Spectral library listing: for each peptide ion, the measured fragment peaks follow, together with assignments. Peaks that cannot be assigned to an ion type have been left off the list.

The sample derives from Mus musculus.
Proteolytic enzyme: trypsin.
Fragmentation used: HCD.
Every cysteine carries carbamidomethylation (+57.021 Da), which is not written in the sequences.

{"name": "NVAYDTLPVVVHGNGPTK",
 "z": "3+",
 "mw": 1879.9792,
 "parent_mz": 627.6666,
 "peakList": [[110.072,143,"immonium H"],[129.103,158,"y1-H2O"],[136.076,202,"immonium Y"],[147.113,107,"y1"],[169.134,83,"PV-CO internal"],[186.124,999,"a2"],[189.087,54,"DT-CO internal"],[197.092,52,"b2-NH3"],[197.129,121,"PV internal"],[207.113,144,"AY-CO internal"],[214.119,435,"b2"],[217.082,144,"DT internal"],[235.108,87,"AY internal"],[237.135,129,"VH internal"],[251.103,32,"YD-CO internal"],[268.129,30,"b3-NH3"],[279.098,111,"YD internal"],[285.155,185,"b3"],[296.197,84,"PVV internal"],[350.135,90,"AYD internal"],[362.135,119,"YDT-H2O internal"],[380.145,149,"YDT internal"],[435.273,66,"VVVH internal"],[451.182,129,"AYDT internal"],[532.323,28,"PVVVH internal"],[552.813,203,"y11++"],[573.298,202,"y6"],[693.327,33,"y7-NH3"],[710.359,246,"y7"],[809.427,171,"y8"],[908.498,157,"y9"],[1007.565,30,"y10"],[1087.595,81,"y11-NH3"],[1104.617,793,"y11"]]}
Estimated probability: 99%